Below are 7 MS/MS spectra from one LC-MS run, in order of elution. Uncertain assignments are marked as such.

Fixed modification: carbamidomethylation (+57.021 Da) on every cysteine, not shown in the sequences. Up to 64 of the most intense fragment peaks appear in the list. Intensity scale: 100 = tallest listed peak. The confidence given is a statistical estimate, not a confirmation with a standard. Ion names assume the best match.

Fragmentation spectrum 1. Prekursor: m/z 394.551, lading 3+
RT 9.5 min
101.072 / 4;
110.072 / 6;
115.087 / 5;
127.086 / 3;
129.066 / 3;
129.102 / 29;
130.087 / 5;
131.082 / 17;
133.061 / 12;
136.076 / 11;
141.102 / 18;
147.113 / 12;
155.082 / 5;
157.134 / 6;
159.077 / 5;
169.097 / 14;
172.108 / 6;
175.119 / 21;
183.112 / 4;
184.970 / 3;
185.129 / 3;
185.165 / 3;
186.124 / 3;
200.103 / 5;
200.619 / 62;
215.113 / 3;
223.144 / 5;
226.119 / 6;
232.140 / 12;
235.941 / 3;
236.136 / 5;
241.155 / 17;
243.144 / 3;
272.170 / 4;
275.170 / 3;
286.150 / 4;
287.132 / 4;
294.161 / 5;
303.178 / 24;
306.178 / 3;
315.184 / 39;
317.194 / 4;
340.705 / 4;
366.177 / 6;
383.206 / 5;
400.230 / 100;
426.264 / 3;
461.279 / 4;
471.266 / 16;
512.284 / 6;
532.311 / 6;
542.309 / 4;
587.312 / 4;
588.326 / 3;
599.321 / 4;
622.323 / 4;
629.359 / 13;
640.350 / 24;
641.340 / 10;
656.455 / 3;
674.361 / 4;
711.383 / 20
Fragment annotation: y4 at 400.230 | y4^2 at 200.619 | y3 at 303.178 | b8 at 640.350 | y1 at 175.119 | b9 at 711.383 | SA-CO internal at 131.082 | y5 at 471.266 | b4-NH3^2 at 169.097 | y2 at 232.140 | PAG internal at 226.119 | b6 at 512.284 | y4-NH3 at 383.206 | AAG internal at 200.103 | y5^2 at 236.136 | SA internal at 159.077 | AG-CO internal at 101.072 | y3-NH3 at 286.150 | y7 at 599.321 | y6 at 542.309 | b8-H2O at 622.323 | AG internal at 129.066 | y2-NH3 at 215.113
Proposed sequence: KPAGSAAGAAPAGR - 0.99

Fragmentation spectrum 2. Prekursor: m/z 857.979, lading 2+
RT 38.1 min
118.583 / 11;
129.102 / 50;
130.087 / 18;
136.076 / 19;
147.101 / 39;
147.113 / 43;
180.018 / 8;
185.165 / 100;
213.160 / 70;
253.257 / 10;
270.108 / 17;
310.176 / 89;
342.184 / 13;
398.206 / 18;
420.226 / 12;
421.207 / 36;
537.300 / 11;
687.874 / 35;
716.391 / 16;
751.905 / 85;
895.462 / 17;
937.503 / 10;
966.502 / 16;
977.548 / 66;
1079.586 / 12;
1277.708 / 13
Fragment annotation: a2 at 185.165 | y2 at 310.176 | y14^2 at 751.905 | b2 at 213.160 | y8 at 977.548 | y1-H2O at 129.102 | y1 at 147.113 | y3-NH3 at 421.207 | y12^2 at 687.874 | Y immonium at 136.076 | y1-NH3 at 130.087 | PGDK internal at 398.206 | PGD internal at 270.108 | b10 at 966.502 | y13^2 at 716.391 | b13 at 1277.708 | PMI internal at 342.184 | y3-H2O at 420.226 | b11 at 1079.586 | y4 at 537.300
Proposed sequence: VIAGPGDKPMIVVQYK - 0.99

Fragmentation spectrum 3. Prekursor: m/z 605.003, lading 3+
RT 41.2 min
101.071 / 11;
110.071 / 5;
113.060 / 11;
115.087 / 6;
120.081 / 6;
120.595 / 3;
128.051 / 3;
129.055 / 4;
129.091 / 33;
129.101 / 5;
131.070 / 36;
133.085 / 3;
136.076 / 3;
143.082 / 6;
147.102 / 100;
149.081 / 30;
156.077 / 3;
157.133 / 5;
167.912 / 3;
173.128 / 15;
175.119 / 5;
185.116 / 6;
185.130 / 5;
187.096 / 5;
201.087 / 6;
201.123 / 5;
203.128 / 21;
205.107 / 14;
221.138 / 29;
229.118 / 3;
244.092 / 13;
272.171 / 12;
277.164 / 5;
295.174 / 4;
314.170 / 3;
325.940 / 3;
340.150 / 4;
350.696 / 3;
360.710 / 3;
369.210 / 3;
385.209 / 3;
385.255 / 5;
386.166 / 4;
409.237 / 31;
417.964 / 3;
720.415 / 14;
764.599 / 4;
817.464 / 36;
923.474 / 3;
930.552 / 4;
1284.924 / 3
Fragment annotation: y7 at 817.464 | y7^2 at 409.237 | y6 at 720.415 | Q immonium at 101.071 | a2 at 115.087 | b2 at 143.082 | y3 at 385.255 | y1 at 175.119 | H immonium at 110.071 | y8 at 930.552 | b4 at 386.166 | ALAE internal at 385.209 | y6^2 at 360.710 | LAE internal at 314.170
Proposed sequence: AAQDIALAELPPTHPIR - 0.90

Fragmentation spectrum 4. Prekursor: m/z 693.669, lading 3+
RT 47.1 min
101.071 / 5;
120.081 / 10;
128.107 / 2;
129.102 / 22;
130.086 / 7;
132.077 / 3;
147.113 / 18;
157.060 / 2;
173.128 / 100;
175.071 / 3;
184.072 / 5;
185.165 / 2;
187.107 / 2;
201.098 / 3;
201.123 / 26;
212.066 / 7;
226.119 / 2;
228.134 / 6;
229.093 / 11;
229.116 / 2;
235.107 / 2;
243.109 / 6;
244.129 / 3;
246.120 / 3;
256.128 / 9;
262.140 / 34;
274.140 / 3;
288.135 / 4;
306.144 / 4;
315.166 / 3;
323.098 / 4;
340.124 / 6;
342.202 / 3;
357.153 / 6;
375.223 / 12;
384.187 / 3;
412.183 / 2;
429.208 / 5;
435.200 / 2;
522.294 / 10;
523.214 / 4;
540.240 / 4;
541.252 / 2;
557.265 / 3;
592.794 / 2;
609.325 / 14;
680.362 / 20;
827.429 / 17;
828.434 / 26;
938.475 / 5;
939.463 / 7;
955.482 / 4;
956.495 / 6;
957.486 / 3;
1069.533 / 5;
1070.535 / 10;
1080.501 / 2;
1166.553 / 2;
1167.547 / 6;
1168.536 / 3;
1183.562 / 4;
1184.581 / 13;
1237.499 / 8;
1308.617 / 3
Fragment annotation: y1-H2O at 129.102 | y1 at 147.113 | b3-H2O at 256.128 | y10 at 1237.499 | y1-NH3 at 130.086 | b2 at 175.071 | b3 at 274.140 | b2-H2O at 157.060
Proposed sequence: SSVLLDVKPWDDETDMTK - 0.60; something else - 0.40
Looks chimeric with: SLNNQFASFIDK, 2+, precursor 692.35. Ions: b2 at 201.123 | y2 at 262.140 | b3 at 315.166 | y3 at 375.223 | b4 at 429.208 | y4 at 522.294 | b5 at 557.265 | y5 at 609.325 | y6 at 680.362 | y7 at 827.429 | y9 at 1069.533

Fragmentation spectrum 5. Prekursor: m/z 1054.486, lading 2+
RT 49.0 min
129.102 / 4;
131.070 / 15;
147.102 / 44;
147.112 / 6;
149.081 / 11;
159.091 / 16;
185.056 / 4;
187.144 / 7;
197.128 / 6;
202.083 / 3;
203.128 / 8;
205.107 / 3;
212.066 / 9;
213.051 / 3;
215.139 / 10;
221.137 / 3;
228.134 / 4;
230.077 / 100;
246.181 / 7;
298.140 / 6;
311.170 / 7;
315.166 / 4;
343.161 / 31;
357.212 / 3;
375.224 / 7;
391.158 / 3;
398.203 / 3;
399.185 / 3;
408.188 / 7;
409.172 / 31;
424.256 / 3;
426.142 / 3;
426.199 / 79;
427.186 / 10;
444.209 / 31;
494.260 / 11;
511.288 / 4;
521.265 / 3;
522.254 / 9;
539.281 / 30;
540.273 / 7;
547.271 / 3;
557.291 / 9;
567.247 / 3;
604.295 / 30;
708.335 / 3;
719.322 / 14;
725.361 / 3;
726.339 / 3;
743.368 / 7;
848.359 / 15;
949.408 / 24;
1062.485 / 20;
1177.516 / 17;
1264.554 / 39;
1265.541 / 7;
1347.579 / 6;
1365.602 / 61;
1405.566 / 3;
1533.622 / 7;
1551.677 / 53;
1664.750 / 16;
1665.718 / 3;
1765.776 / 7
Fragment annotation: b2 at 230.077 | b4-H2O at 426.199 | y13 at 1365.602 | y14 at 1551.677 | y12 at 1264.554 | b4 at 444.209 | b3 at 343.161 | y6 at 604.295 | b5-H2O at 539.281 | y9 at 949.408 | y10 at 1062.485 | y11 at 1177.516 | W immonium at 159.091 | y15 at 1664.750 | y8 at 848.359 | y7 at 719.322 | LT internal at 215.139 | b4-NH3 at 427.186 | b5 at 557.291 | b2-H2O at 212.066 | b6 at 743.368 | y2 at 246.181 | LT-CO internal at 187.144 | y3 at 375.224 | b5-NH3 at 540.273 | y13-H2O at 1347.579 | y1 at 147.112 | LT-H2O internal at 197.128 | NL internal at 228.134 | y1-H2O at 129.102 | a3 at 315.166 | b2-NH3 at 213.051 | a2 at 202.083 | y3-H2O at 357.212 | y5 at 547.271 | b6-NH3 at 726.339 | b6-H2O at 725.361
Proposed sequence: DNLTLWTSDLTEDGGDEVK - 0.99

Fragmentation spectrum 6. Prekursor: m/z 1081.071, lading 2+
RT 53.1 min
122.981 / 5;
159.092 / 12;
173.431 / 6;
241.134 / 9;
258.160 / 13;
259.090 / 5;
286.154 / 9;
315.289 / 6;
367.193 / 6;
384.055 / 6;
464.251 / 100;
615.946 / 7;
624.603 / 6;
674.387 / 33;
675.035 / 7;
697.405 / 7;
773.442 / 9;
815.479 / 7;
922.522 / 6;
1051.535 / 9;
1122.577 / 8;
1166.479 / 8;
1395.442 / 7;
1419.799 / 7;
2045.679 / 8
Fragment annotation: y4 at 464.251 | y6 at 674.387 | a2 at 258.160 | W immonium at 159.092 | y7 at 773.442 | b2 at 286.154 | y9 at 1051.535 | y10 at 1122.577 | y3 at 367.193
Proposed sequence: WVGGEVLNALAYDVPIPGYK - 0.90

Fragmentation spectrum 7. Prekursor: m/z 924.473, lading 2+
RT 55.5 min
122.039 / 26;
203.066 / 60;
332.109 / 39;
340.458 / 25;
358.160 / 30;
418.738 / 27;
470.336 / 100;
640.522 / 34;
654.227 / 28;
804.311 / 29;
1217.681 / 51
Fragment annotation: y4 at 470.336 | b2 at 203.066 | y10 at 1217.681 | b3 at 332.109 | DEL internal at 358.160
Proposed sequence: SDELDAAWELFTPLLK - 0.90

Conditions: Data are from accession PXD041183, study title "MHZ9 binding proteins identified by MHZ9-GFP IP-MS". In terms of species, the sample is from Oryza sativa. The study identifies proteins that bind the rice protein MHZ9 by immunoprecipitation and mass spectrometry. Ethylene-treated etiolated seedlings expressing GFP-MHZ9 were to be compared with wild-type seedlings as negative control. Proteins were subjected to digestion with trypsin. Measurements were performed with Q Exactive as the instrument.